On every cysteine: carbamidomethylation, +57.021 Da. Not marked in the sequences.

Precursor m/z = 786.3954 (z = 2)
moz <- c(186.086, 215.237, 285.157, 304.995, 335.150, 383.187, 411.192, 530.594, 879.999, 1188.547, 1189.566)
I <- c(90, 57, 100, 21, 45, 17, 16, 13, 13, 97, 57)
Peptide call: ANVVPATAEAVVDCR
Estimated confidence: 90%
Modified residues: only the fixed ones; Elemental formula: C65H110N20O23S; Calculated monoisotopic mass: 1570.7773 Da; Error: -0.7 ppm; Share of listed intensity explained: 63%; Bond coverage: 4 of 14; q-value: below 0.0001
Marked peaks:
ion	m/z
y2	335.150
y11	1188.547
b2	186.086
b3	285.157

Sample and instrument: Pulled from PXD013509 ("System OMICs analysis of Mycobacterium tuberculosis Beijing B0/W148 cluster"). Sample from Mycobacterium tuberculosis. Sample conditions: material: cells; medium: Middlebrook 7H9 with OADC; extract: whole-cell lysate, in-gel trypsin digest. Enzyme used for proteolysis: trypsin. Analysis was carried out on Q Exactive.